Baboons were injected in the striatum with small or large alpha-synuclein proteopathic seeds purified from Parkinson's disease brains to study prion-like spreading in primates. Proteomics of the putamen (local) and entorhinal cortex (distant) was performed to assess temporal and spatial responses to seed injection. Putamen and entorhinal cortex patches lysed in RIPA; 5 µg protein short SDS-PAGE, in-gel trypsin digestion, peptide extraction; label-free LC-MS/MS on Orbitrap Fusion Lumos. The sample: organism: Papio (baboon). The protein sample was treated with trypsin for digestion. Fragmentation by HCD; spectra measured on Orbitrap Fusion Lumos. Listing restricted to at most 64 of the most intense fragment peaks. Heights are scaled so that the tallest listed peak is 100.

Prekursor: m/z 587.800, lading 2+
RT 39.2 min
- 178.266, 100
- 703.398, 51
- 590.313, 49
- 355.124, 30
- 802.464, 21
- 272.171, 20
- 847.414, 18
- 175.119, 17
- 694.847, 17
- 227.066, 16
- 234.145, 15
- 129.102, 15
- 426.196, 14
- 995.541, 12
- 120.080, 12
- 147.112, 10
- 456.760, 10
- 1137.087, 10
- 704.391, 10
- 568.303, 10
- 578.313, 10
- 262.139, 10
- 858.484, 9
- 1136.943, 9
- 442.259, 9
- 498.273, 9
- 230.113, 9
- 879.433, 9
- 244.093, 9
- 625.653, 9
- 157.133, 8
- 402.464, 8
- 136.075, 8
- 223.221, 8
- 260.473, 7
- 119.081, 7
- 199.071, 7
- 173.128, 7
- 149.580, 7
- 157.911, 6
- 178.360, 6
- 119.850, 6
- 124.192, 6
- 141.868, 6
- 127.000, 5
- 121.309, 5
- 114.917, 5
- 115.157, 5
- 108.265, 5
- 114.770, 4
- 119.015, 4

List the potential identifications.
EDQVLSLQDK
How sure: confident

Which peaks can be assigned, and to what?
y(1) (147.112), y(2) (262.139), y(5) (590.313), y(6) (703.398), y(7) (802.464), y(1)-H2O (129.102), y(8)-H2O(2+) (456.760), b(2)-H2O (227.066), b(3)-H2O (355.124)

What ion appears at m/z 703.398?
The signal at m/z 703.398 corresponds to y(6), namely the last 6 residues (LSLQDK), charge 1+.